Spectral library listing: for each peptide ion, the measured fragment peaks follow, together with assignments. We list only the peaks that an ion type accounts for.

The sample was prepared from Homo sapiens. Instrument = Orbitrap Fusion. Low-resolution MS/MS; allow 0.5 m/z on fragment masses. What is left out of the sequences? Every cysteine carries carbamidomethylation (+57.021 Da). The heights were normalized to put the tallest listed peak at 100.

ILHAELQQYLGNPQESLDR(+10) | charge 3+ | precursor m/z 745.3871
185.14 46 y1
209.10 11 b2-H2O
339.20 12 b6^2
364.20 17 b3
403.32 22 b7^2
427.81 46 y7^2
435.16 22 b4
467.49 26 b8^2
500.23 24 y4
564.26 30 b5
629.28 30 y5
649.39 11 a6
677.39 27 b6
757.36 14 y6
805.44 40 b7
806.36 26 b7 isotope
854.39 78 y7
855.44 27 y7 isotope
933.46 62 b8
934.50 27 b8 isotope
968.42 18 y8
1025.46 100 y9 or b18^2
1096.51 31 b9
1097.52 23 b9 isotope
1138.52 32 y10
1139.56 17 y10 isotope
Est. probability: 99%